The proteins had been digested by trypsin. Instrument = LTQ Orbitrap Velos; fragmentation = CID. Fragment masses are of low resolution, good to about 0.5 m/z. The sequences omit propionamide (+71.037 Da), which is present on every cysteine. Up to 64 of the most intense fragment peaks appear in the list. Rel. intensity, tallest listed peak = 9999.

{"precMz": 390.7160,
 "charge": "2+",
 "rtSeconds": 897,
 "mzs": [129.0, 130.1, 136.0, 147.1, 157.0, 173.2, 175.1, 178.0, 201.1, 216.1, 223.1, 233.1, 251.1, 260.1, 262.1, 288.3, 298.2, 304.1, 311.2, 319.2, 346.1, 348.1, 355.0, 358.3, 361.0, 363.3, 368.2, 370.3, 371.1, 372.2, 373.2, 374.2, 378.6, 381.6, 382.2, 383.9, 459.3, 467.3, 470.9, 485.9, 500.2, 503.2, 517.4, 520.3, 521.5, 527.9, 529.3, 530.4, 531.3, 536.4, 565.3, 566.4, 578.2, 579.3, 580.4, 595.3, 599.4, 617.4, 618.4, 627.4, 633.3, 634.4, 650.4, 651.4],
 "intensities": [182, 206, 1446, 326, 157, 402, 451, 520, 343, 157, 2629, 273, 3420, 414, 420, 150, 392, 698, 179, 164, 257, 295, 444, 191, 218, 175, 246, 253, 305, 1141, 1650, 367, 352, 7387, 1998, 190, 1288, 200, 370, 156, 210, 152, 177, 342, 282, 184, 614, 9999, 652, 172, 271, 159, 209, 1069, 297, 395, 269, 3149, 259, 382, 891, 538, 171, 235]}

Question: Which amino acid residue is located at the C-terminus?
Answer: The residue is lysine (K).

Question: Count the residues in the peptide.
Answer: Residues: 7.

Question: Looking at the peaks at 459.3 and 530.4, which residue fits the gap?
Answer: Subtraction gives 71.1, which matches the residue mass of alanine (A) (71.0).

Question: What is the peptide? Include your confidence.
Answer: {"YSAAQIK": "98%"}

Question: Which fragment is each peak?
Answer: y5 530.4, precursor-H2O++ 381.6, b2 251.1, y6 617.4, a2 223.1, y4 459.3, b3-H2O 304.1, y5 isotope 531.3, y2 260.1, y1 147.1, b2-H2O 233.1, y6-H2O 599.4, y6 isotope 618.4, y3-H2O 370.3, y1-NH3 130.1

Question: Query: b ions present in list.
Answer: b2.

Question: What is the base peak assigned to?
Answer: That peak, m/z 530.4, is y5: the last 5 residues (AAQIK), charge 1+.

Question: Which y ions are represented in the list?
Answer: y1, y2, y4, y5 and y6.